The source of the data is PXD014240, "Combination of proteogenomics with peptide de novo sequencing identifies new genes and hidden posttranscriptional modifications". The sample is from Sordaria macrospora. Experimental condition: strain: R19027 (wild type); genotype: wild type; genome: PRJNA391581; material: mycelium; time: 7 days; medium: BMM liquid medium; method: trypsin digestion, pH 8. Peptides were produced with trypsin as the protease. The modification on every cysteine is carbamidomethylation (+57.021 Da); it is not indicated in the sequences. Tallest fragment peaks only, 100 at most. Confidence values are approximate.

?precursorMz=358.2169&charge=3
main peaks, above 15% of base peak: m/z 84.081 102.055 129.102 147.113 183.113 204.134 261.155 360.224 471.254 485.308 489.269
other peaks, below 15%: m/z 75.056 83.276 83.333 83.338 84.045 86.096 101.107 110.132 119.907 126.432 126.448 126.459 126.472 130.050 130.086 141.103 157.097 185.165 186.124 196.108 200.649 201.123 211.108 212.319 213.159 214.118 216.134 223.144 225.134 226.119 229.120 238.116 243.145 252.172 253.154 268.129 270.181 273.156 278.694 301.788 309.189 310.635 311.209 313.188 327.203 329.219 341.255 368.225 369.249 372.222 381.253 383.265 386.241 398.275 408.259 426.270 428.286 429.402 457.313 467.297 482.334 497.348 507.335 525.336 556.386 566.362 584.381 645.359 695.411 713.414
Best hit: SKLVGVEVGGK
Assignment confidence: 99%
Other possibilities: n/a
Formula: C47H85N13O15
Calculated mass: 1071.6288 Da
Bond coverage: 9 of 10
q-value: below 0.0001
Taxon: Sordaria macrospora
Measured neutral mass: 1071.629 Da
Assignments: 84.05 = immonium E-H2O, 84.08 = immonium K-NH3, 86.10 = immonium L/I, 101.11 = immonium K, 102.06 = immonium E, 129.10 = y1-H2O+, 130.09 = y1-NH3+, 147.11 = y1+, 157.10 = internal VG, 185.17 = internal LV-CO, 186.12 = y2-H2O+, 201.12 = internal VE-CO, 204.13 = y2+, 211.11 = internal VE-H2O, 213.16 = internal LV, 214.12 = internal VGG, 216.13 = b2+, 229.12 = internal VE, 243.15 = y3-H2O+, 261.16 = y3+, 270.18 = internal LVG, 311.21 = b3-H2O+, 329.22 = b3+, 341.26 = internal KLV, 360.22 = y4+, 369.25 = internal LVGV, 398.28 = internal KLVG, 428.29 = b4+, 457.31 = a5+, 467.30 = b5-H2O+, 471.25 = y5-H2O+, 485.31 = b5+, 489.27 = y5+, 566.36 = b6-H2O+, 584.38 = b6+, 645.36 = y7+, 695.41 = b7-H2O+, 713.41 = b7+